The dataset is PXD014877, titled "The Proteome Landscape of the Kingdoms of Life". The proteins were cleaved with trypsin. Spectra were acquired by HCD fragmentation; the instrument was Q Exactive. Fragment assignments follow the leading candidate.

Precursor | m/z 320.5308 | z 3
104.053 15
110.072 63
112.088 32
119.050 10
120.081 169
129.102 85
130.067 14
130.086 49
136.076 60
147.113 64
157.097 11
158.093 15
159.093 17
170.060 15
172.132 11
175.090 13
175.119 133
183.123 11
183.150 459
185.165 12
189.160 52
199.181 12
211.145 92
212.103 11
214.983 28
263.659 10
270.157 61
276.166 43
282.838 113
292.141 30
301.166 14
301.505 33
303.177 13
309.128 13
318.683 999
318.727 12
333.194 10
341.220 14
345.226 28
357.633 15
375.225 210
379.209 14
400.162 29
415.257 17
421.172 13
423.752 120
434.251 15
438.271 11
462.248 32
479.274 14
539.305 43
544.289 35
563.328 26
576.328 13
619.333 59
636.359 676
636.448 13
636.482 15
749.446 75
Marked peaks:
* 175.12 = y1+
* 345.23 = y3+
* 539.31 = y4+
* 270.16 = y4++
* 636.36 = y5+
* 318.68 = y5++
* 749.45 = y6+
* 375.23 = y6++
* 423.75 = y7++
* 282.84 = y7+++
* 211.15 = b2+
* 158.09 = y1-NH3+
* 619.33 = y5-NH3+
* 183.15 = a2+
* 292.14 = PH(+57.02) internal
* 462.25 = LPH(+57.02)G internal
* 110.07 = H immonium
* 112.09 = R-NH3 immonium
Peptide call: IPLPH(+57.02)GIR
Estimated confidence: 0.75
Neutral mass: 958.571 Da